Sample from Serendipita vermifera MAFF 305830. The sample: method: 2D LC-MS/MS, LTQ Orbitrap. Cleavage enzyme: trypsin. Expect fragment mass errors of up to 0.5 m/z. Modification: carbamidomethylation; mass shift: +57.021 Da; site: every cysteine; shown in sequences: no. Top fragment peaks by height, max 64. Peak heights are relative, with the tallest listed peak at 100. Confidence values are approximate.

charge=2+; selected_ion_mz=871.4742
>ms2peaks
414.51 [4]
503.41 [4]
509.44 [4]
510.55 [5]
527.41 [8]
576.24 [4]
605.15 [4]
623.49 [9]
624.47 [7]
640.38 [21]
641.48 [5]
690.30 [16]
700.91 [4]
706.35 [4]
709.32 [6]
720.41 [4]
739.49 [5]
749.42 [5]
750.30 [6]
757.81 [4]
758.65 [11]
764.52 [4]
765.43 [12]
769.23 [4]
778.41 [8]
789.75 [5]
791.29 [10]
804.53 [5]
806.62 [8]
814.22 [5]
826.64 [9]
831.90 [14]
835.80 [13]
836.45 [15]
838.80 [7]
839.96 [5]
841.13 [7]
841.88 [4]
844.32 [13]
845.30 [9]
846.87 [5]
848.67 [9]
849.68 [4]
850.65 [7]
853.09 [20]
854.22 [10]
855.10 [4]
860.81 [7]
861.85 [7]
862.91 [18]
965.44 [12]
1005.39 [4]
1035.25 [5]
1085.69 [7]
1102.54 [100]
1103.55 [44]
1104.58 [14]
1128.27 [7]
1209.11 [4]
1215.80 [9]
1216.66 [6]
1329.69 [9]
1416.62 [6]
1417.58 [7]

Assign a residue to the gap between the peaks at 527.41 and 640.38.
gap=112.97; residue=leucine or isoleucine (L/I); residue mass=113.08

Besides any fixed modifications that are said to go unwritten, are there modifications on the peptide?
Nope.

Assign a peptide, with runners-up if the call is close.
IIVSNLPTDVNDSQVK
ID confidence: near certain
Other candidates: nothing close

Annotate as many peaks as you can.
m/z 1102.54: y10
m/z 1103.55: y10 M+1
m/z 640.38: b6
m/z 690.30: y6
m/z 758.65: y14²⁺
m/z 623.49: b6-NH3
m/z 1215.80: y11
m/z 1329.69: y12
m/z 527.41: b5
m/z 1216.66: y11 M+1
m/z 1416.62: y13
m/z 641.48: b6 M+1
m/z 576.24: y5
m/z 720.41: b7-NH3
m/z 503.41: y9²⁺
m/z 509.44: b5-H2O

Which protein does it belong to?
RRM domain-containing protein (M408DRAFT_37398, A0A0C3B960), residues 72 to 87.

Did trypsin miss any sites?
Zero.